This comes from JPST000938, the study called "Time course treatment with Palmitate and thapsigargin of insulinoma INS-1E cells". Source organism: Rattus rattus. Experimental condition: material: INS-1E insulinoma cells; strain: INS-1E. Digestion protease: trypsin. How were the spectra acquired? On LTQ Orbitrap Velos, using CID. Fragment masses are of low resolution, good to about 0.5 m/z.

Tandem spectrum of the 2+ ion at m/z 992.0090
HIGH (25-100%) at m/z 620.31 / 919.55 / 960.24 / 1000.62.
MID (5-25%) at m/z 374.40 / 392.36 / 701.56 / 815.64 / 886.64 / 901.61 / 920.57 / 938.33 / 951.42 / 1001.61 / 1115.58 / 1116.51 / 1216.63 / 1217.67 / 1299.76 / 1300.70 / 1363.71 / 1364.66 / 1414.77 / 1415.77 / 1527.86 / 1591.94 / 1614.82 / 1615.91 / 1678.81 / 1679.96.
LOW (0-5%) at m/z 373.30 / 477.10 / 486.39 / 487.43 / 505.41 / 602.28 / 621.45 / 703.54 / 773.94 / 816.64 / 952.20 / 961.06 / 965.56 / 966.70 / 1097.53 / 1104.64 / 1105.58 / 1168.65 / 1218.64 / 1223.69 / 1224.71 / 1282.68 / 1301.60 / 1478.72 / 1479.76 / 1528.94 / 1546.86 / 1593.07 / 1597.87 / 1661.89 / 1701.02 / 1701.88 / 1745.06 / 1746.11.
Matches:
1) (+304.21)-SLDM(+15.99)TDNANSQLVVR: 0.99
Modified residues: an iTRAQ 8-plex tag on the N-terminus and oxidation on M4; Share of listed intensity explained: 39%; Bonds covered: 11 of 14; From protein: Rho guanine nucleotide exchange factor 7 (Arhgef7, A0A8I6AP31)
Fragment assignments: 373.30 (y3) | 392.36 (b1) | 486.39 (y4) | 487.43 (b2-H2O) | 505.41 (b2) | 602.28 (b3-H2O) | 620.31 (b3) | 621.45 (b3 13C) | 701.56 (y6) | 815.64 (y7) | 816.64 (y7 13C) | 886.64 (y8) | 965.56 (b6-H2O) | 1000.62 (y9) | 1001.61 (y9 13C) | 1115.58 (y10) | 1116.51 (y10 13C) | 1168.65 (b8) | 1216.63 (y11) | 1217.67 (y11 13C) | 1282.68 (b9) | 1363.71 (y12) | 1364.66 (y12 13C) | 1478.72 (y13) | 1479.76 (b11-H2O) | 1591.94 (y14) | 1593.07 (y14 13C)